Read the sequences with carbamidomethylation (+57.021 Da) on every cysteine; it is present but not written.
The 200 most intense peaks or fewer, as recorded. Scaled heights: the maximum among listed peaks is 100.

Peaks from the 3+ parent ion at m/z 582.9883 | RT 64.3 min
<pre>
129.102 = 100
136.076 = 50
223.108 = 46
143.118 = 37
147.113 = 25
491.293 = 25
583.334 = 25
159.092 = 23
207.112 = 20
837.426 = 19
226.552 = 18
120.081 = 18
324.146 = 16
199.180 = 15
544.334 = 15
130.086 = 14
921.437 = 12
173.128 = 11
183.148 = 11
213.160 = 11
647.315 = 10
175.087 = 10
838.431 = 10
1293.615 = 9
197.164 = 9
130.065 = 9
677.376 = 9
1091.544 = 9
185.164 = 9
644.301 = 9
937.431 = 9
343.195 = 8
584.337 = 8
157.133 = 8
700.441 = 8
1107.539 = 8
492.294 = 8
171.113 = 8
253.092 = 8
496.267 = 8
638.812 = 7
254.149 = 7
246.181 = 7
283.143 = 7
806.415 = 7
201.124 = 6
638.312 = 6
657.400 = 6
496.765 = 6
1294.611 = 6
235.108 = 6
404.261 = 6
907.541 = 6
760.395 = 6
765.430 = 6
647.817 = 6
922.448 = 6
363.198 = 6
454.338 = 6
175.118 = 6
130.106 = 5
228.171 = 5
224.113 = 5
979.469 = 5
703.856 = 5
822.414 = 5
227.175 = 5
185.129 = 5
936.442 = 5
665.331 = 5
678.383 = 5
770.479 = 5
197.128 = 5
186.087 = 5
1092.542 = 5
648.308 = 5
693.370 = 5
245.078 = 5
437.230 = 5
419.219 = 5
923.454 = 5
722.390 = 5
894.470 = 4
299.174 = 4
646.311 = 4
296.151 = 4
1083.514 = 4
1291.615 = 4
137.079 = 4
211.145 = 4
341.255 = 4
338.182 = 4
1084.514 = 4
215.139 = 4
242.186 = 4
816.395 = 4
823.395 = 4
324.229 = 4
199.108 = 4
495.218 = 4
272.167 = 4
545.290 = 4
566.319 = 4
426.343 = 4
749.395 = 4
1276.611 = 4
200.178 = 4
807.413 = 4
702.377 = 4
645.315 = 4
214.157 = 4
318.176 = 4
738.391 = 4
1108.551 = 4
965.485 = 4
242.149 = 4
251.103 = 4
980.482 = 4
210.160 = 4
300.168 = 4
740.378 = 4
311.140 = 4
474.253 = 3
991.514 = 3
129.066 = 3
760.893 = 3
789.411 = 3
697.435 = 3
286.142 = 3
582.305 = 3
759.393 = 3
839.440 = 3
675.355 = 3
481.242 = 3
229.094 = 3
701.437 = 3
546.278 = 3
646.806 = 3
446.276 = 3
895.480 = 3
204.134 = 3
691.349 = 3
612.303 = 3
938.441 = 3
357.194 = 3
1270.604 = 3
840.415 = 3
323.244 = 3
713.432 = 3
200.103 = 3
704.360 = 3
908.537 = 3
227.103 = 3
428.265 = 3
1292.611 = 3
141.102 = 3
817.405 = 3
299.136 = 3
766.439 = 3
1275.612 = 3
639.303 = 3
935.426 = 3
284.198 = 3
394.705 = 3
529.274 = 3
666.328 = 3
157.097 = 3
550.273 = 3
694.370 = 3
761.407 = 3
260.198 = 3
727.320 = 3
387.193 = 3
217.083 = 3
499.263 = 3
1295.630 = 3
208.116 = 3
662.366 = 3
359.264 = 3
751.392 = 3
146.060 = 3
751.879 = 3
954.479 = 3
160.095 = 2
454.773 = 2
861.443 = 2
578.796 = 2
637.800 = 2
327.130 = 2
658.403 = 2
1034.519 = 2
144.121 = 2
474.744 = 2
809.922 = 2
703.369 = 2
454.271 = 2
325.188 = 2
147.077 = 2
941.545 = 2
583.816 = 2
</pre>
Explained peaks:
129.102 y1-H2O
130.086 y1-NH3
130.106 y1-H2O isotope
147.113 y1
159.092 imm W
160.095 imm W isotope
200.178 a2
210.160 b2-H2O
211.145 b2-NH3
228.171 b2
286.142 internal GID
323.244 b3-H2O
324.229 b3-NH3
338.182 y5-H2O^2
341.255 b3
357.194 internal IWG
404.261 y3
426.343 a4
454.271 b8-H2O^2
454.338 b4
454.773 b8-H2O^2 isotope
491.293 y4
492.294 y4 isotope
638.312 y10-H2O^2
638.812 y10-H2O^2 isotope
647.315 y10^2
647.817 y10^2 isotope
675.355 y5-H2O
693.370 y5
694.370 y5 isotope
697.435 b6
703.856 y11^2
704.360 y11^2 isotope
751.392 y12-H2O^2
751.879 y12-NH3^2
760.395 y12^2
760.893 y12^2 isotope
809.922 y13^2
822.414 y6
907.541 b8-H2O
908.537 b8-H2O isotope
937.431 y7
938.441 y7 isotope
1107.539 y9
1108.551 y9 isotope
1275.612 y10-H2O
1276.611 y10-NH3
1293.615 y10
1294.611 y10 isotope
Proposed peptide: KVIIWGIDEW(ox)STRK
Certainty: 45%
Also possible: KVIIW(ox)GIDEWSTRK (confidence 25%); another sequence or form (confidence 30%)
Positional isomers that this scan does not fully resolve.

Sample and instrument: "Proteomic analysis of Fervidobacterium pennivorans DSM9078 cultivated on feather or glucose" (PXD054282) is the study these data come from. Species of origin: Fervidobacterium pennivorans DSM 9078. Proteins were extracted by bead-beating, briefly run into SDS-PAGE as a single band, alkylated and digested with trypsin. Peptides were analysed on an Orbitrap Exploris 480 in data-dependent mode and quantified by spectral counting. Experimental condition: strain: DSM 9078; genome: CP003260. Proteins were subjected to digestion with trypsin. Spectra were acquired on Orbitrap Exploris 480.